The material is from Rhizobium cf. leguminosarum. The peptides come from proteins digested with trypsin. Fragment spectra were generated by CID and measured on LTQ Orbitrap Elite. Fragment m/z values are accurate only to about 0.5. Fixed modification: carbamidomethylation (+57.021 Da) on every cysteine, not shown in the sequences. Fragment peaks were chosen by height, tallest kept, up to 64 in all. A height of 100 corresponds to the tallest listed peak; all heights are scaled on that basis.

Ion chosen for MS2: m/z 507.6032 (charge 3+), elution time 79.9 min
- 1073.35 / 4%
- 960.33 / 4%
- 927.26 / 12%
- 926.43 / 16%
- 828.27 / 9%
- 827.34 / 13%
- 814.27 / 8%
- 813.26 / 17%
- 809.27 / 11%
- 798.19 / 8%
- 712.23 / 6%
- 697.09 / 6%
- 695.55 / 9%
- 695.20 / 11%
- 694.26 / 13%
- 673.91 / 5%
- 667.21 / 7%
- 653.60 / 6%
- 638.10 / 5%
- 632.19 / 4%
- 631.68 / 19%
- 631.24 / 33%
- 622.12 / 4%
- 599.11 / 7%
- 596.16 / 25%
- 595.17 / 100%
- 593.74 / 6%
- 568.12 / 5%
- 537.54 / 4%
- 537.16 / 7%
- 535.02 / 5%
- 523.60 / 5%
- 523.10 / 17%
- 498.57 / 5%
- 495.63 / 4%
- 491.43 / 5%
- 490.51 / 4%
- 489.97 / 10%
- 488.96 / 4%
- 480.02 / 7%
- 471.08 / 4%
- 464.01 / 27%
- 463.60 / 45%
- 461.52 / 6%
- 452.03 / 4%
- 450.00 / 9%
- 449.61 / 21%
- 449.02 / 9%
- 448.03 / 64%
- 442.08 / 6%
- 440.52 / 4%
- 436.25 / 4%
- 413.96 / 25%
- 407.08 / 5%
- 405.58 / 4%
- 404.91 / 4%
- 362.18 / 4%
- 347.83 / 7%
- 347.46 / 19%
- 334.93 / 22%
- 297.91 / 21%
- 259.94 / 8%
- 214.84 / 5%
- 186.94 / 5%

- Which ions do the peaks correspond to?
  259.94 (b2) | 334.93 (y2) | 413.96 (b7(2+)) | 448.03 (y3) | 449.02 (y3+i) | 463.60 (b8(2+)) | 537.16 (b9(2+)) | 593.74 (b10(2+)) | 595.17 (y4) | 596.16 (y4+i) | 631.24 (y10(2+)) | 673.91 (b11(2+)) | 694.26 (y5) | 695.55 (y11(2+)) | 712.23 (b6) | 809.27 (y6) | 827.34 (b7) | 828.27 (b7+i) | 926.43 (b8) | 927.26 (b8+i)

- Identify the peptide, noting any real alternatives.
  #1 MKPLELDVFLCR (0.99)